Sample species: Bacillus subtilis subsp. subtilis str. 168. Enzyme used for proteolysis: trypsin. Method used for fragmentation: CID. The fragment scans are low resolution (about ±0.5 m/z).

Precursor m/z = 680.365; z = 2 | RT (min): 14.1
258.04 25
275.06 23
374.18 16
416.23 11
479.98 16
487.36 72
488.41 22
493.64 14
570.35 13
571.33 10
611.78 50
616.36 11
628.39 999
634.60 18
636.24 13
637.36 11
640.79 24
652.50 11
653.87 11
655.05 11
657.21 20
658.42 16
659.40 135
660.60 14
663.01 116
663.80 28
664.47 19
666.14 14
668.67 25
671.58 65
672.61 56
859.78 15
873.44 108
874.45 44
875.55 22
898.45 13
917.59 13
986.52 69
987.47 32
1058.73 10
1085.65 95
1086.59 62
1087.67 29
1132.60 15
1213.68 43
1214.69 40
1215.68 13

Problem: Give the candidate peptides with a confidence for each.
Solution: ARGVGESTDIVQK
ID confidence: very strong, 99%
Other contenders: none in contention

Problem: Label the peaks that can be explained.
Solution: y2 275.06, y4 487.36, y4 13C 488.41, b6 570.35, precursor-H2O^2 671.58, b9 873.44, b9 13C 874.45, b10 986.52, b10 13C 987.47, b11 1085.65, b11 13C 1086.59, b12 1213.68, b12 13C 1214.69